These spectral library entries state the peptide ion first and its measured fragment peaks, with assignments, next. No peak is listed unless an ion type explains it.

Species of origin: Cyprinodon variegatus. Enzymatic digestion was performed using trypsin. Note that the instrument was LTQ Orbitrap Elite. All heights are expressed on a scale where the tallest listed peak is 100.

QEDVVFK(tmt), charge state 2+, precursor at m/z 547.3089
* 101.07=8% a1+
* 102.05=4% Imm-E
* 120.08=6% Imm-F
* 187.11=22% DV-CO internal
* 215.10=8% DV internal
* 227.07=2% ED-H2O internal
* 230.11=18% a2+
* 230.17=35% cleaved tag
* 240.10=9% b2-H2O+
* 241.08=38% b2-NH3+
* 245.08=8% ED internal
* 258.11=7% b2+
* 344.15=2% EDV internal
* 355.12=44% b3-H2O+
* 356.11=29% b3-NH3+
* 359.25=2% y1-NH3+
* 373.14=14% b3+
* 376.28=49% y1+
* 454.19=10% b4-H2O+
* 523.34=100% y2+
* 553.26=4% b5-H2O+
* 622.41=52% y3+
* 721.48=10% y4+
* 836.51=10% y5+
* 965.54=3% y6+
Reliability: 0.99

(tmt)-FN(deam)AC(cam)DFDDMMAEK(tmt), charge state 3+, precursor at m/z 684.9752
* 104.05=70% Imm-M
* 120.08=46% Imm-F
* 230.17=100% cleaved tag
* 376.28=96% y1+
* 492.27=99% b2+
* 505.32=67% y2+
* 563.30=84% b3+
* 576.36=94% y3+
* 838.36=79% b5+
Reliability: 0.98

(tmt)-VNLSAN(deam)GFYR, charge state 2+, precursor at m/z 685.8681
* 120.08=23% Imm-F
* 136.08=38% Imm-Y
* 158.09=10% y1-NH3+
* 175.12=37% y1+
* 200.14=5% NL-CO internal
* 228.13=5% NL internal
* 230.17=71% cleaved tag
* 301.24=22% a1+
* 320.12=4% N(deam)GF internal
* 321.16=29% y2-NH3+
* 329.24=19% b1+
* 338.18=5% y2+
* 415.29=3% a2+
* 443.28=26% b2+
* 468.22=3% y3-NH3+
* 525.24=5% y4-NH3+
* 528.37=11% a3+
* 542.27=100% y4+
* 556.37=13% b3+
* 615.40=3% a4+
* 625.39=5% b4-H2O+
* 640.27=7% y5-NH3+
* 643.40=17% b4+
* 657.30=22% y5+
* 714.43=11% b5+
* 728.33=3% y6+
* 815.37=6% y7+
* 829.46=13% b6+
* 858.49=5% a7+
* 886.48=16% b7+
* 928.45=3% y8+
* 1005.56=5% a8+
* 1033.54=3% b8+
* 1042.49=9% y9+
* 1370.72=17% precursor+
Reliability: 0.99

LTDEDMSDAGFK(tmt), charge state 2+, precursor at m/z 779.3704
* 102.05=7% Imm-E
* 104.05=9% Imm-M
* 187.14=31% a2+
* 197.13=21% b2-H2O+
* 215.14=28% b2+
* 230.17=75% cleaved tag
* 312.16=20% b3-H2O+
* 330.17=11% b3+
* 342.09=14% DED-H2O internal
* 346.12=11% TDE internal
* 360.10=52% DED internal
* 376.28=54% y1+
* 461.15=24% TDED internal
* 523.34=39% y2+
* 574.23=10% b5+
* 580.37=100% y3+
* 651.40=92% y4+
* 766.43=40% y5+
* 835.44=13% y6-H2O+
* 853.46=66% y6+
* 984.50=18% y7+
Reliability: 0.99